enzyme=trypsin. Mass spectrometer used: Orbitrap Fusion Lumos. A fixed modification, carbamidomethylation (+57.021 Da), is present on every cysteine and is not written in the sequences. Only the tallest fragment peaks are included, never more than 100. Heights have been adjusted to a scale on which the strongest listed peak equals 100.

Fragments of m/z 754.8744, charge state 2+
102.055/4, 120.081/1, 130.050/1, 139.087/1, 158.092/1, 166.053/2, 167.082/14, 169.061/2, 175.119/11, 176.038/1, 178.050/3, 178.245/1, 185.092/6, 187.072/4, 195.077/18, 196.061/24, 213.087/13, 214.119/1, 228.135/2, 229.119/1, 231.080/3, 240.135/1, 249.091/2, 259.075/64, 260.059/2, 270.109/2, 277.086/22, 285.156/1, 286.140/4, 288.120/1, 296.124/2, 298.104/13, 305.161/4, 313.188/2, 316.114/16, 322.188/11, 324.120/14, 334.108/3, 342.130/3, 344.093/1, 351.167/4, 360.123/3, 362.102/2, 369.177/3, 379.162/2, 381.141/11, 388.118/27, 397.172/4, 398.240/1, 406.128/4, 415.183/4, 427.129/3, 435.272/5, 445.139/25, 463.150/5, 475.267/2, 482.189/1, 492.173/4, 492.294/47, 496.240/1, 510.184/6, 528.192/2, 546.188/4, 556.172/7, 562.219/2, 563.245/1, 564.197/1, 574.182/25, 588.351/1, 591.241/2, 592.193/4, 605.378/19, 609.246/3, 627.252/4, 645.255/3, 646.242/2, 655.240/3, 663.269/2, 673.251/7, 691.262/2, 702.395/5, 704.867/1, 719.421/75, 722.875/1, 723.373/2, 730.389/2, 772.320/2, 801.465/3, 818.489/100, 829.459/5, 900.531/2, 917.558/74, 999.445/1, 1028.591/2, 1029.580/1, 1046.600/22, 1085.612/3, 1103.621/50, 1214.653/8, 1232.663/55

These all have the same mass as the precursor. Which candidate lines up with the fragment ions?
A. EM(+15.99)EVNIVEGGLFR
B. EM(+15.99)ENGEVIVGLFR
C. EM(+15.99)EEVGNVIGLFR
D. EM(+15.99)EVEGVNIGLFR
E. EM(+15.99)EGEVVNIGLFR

E, i.e. EM(+15.99)EGEVVNIGLFR.

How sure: 0.99
Fragment ions: y1+ at 175.12, y2+ at 322.19, y3+ at 435.27, y4+ at 492.29, y5+ at 605.38, y6+ at 719.42, y7+ at 818.49, y8+ at 917.56, y9+ at 1046.60, y10+ at 1103.62, y11+ at 1232.66, b2+ at 277.09, b3+ at 406.13, b4+ at 463.15, b5+ at 592.19, b6+ at 691.26, y1-NH3+ at 158.09, y2-NH3+ at 305.16, y4-NH3+ at 475.27, y5-NH3+ at 588.35, y6-NH3+ at 702.40, y7-NH3+ at 801.47, y8-NH3+ at 900.53, y9-H2O+ at 1028.59, y9-NH3+ at 1029.58, y10-H2O+ at 1085.61, y11-H2O+ at 1214.65, b2-CH4SO+ at 213.09, b2-H2O+ at 259.08, b3-CH4SO+ at 342.13, b3-H2O+ at 388.12, b4-H2O+ at 445.14, b5-CH4SO+ at 528.19, b5-H2O+ at 574.18, b6-H2O+ at 673.25, b7-H2O+ at 772.32, b9-H2O+ at 999.45, a1+ at 102.06, a2+ at 249.09, a5+ at 564.20, a6+ at 663.27, precursor-CH4SO++ at 722.88, int(EG-H2O) at 169.06, int(EG) at 187.07, int(VN) at 214.12, int(NI) at 228.14, int(EV) at 229.12, int(NIG) at 285.16, int(GEV) at 286.14, int(EGE-H2O) at 298.10, int(VVN) at 313.19, int(EGE) at 316.11, int(M(+15.99)EG) at 334.11, int(NIGL) at 398.24, int(EGEV) at 415.18, immonium F at 120.08, precursor-CH4SO++ iso1 at 723.37